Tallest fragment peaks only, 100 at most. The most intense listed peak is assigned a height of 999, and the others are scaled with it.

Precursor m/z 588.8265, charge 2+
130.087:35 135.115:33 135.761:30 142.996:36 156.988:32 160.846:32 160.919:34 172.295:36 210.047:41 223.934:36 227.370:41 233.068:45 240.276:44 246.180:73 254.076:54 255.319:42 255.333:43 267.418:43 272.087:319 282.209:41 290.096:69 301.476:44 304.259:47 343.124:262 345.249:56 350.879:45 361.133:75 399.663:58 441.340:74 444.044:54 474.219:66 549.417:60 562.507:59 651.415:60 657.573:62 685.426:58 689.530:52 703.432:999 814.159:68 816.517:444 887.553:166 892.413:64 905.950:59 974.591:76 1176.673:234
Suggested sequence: DSSALLSSAVVK
Confidence in the match: 99%
Also possible: -
Formula: C50H89N13O19
Calculated monoisotopic mass: 1175.6398 Da
Mass error: -1.1 ppm
Fragment matches: 130.087 y1-NH3; 246.180 y2; 272.087 b3-H2O; 290.096 b3; 343.124 b4-H2O; 345.249 y3; 361.133 b4; 474.219 b5; 685.426 y7-H2O; 703.432 y7; 816.517 y8; 887.553 y9; 974.591 y10

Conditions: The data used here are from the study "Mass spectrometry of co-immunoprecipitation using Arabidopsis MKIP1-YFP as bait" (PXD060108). The specimen is from Arabidopsis thaliana. Sample conditions: strain: Col-0; extract: anti-YFP co-immunoprecipitate. Digest: trypsin. Measured on Q Exactive. Peaks come from MaxQuant's processed lists, in which most multiply charged fragments are given as 1+.